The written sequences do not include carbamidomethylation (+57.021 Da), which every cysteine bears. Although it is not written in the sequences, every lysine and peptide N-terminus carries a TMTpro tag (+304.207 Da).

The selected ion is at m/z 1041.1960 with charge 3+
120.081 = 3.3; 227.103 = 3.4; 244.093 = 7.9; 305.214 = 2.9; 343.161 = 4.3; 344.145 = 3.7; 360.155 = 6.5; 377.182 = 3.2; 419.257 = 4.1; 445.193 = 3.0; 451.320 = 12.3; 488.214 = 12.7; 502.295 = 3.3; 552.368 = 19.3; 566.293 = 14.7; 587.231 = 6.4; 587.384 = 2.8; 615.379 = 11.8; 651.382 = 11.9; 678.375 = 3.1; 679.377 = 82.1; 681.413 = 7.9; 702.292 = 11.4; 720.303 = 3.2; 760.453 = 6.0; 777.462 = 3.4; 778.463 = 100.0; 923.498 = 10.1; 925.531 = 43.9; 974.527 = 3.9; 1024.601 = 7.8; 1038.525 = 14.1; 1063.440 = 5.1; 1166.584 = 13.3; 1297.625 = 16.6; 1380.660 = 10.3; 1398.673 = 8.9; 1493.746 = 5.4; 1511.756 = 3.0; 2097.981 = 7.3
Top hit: NM(ox)IPFDQMTIDDLNEVFPETK (99%)
Source protein: ATP synthase peripheral stalk subunit d, mitochondrial (Atp5pd, P31399) | Residues: 124-144 | Organism: Rattus norvegicus
Fragment annotation:
778.463 y4
679.377 b3
925.531 y5
552.368 y2
1297.625 b8
566.293 b2
1038.525 b6
1166.584 b7
488.214 int(PFDQ)
451.320 y1
651.382 a3
615.379 b3-64
1380.660 b9-18
923.498 b5
1398.673 b9
681.413 y3
244.093 int(DQ)
1024.601 y6
2097.981 b15
360.155 int(PFD)
760.453 y4-18
1493.746 b10-18
343.161 int(DLN)
419.257 b1
974.527 b6-64
344.145 int(IDD)
227.103 int(PE)
502.295 b2-64
120.081 F immonium
720.303 int(PFDQMT)
445.193 int(TIDD)
1511.756 b10
305.214 cleaved tag

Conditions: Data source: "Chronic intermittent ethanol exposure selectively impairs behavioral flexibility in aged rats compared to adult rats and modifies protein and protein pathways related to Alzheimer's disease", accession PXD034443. Derived from Rattus norvegicus. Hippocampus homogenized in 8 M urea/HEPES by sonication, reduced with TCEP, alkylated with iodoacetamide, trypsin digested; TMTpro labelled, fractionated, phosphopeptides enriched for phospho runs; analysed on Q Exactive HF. Sample details: material: hippocampus; time: young adult (8 weeks old at start); tmt mix: ethanol gavage and water gavage rats; fraction: 1. The digesting enzyme was trypsin. These spectra were measured on Q Exactive HF.